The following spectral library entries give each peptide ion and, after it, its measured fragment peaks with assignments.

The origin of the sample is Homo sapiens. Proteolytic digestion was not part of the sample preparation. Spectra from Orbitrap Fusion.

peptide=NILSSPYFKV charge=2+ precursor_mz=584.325
84.080=3.2 = immonium K-17
86.096=15.7 = immonium L/I
88.039=1.8
110.071=2.0
116.070=5.2
120.081=10.6 = immonium F
129.102=13.2
132.102=3.0
136.076=2.5 = immonium Y
141.102=3.3
146.558=2.0
146.566=2.0
146.574=1.9
146.582=2.5
146.589=3.4
146.597=7.7
146.605=10.6
146.623=9.2
146.631=5.8
146.639=3.6
146.647=3.0
146.669=1.9
155.118=5.3
173.092=6.0
183.113=5.4
199.181=2.4
200.139=41.7 = a2
213.123=4.0
228.134=18.3 = b2
233.128=4.7
243.134=2.1
246.181=4.9 = y2
261.124=4.9
276.171=4.9
341.218=6.5 = b3
343.081=81.9
348.156=2.0 = internal SPY
393.250=3.2 = y3
408.194=3.8 = internal PYF
428.250=2.1 = b4
525.786=2.0 = b9^2+
536.286=3.0 = internal PYFK
539.156=100.0
574.420=1.9
575.324=4.8 = precursor-18^2+
598.870=2.3
653.367=10.7 = y5
740.397=8.6 = y6
747.428=2.6
827.430=32.3 = y7
848.359=3.7
906.507=2.2
922.478=6.0
925.518=3.2
940.514=90.2 = y8
954.545=5.4
995.428=10.0
1035.543=4.3
1050.567=2.3 = b9
1052.447=8.1
1063.583=3.0
1088.969=1.8
1148.637=13.1
1167.646=99.0 = precursor
Certainty: 99%

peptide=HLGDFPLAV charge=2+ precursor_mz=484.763
86.096=9.1 = immonium L/I
110.071=9.9 = immonium H
118.086=17.3 = y1
120.081=4.5 = immonium F
129.102=1.4
137.060=5.6
143.118=3.7
157.133=1.7 = internal LA-28
165.055=1.9
167.070=1.5
173.481=5.1
176.867=1.1
178.134=2.2
183.149=2.1 = internal PL-28
185.129=1.9 = internal LA
189.124=21.9 = y2
198.149=3.9
206.128=1.3
211.145=1.1 = internal PL
214.144=2.5
223.156=6.6 = a2
251.151=10.5 = b2
271.097=12.9
271.238=1.6
286.140=2.0 = internal LGD
287.233=2.3
290.161=1.6 = b3-18
308.173=1.0 = b3
392.754=1.1
398.266=1.1
405.188=2.1 = b4-18
423.199=17.0 = b4
457.182=2.0
491.261=1.7
491.386=1.1
521.054=1.3
524.265=1.5
531.763=1.6
542.273=15.5 = a5
552.262=1.7 = b5-18
570.268=68.0 = b5
626.356=1.6
639.323=1.6 = a6
667.320=34.5 = b6
683.360=1.4
752.410=9.9 = a7
780.404=100.0 = b7
797.514=2.9
851.440=89.0 = b8
950.508=5.5
Certainty: 99%

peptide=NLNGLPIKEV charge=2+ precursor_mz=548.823
84.081=4.3 = immonium K-17
86.096=13.3 = immonium L/I
87.055=3.3 = a1
88.039=4.5
110.071=1.6
118.086=2.7 = y1
120.081=4.5
129.102=13.0
136.076=2.8
141.102=1.3
155.118=2.4
159.113=12.7
171.149=2.8
172.072=1.4
173.487=1.6
183.113=4.8
183.150=5.2
187.108=4.5
199.144=1.7
200.140=18.0 = a2
211.145=2.9
227.176=1.8
228.134=10.8 = b2
229.118=3.8 = y2-18
240.135=2.0
247.129=1.6 = y2
285.156=3.0 = internal LNG
339.240=5.7 = internal PIK
342.178=1.4 = b3
375.225=10.7 = y3
399.199=3.5 = b4
449.708=2.5
450.272=1.3
455.708=1.7
467.262=1.8
468.283=4.3 = internal PIKE
484.288=2.4 = a5
495.257=3.0 = b5-17
512.284=7.2 = b5
535.301=1.6
567.353=1.3 = y5-18
585.363=26.5 = y5
666.339=3.4
694.315=1.4
698.443=1.8 = y6
722.420=3.2 = b7
751.337=4.5
752.431=2.9
755.467=6.8 = y7
781.367=6.4
811.339=1.2
850.518=2.2 = b8
851.508=1.9 = y8-18
869.511=23.0 = y8
898.406=10.3
910.408=22.3
979.433=1.9
979.553=13.3 = b9
992.577=6.9
1051.576=6.4
1061.603=2.0
1078.613=12.6
1096.526=29.3
1096.637=100.0 = precursor
Certainty: 99%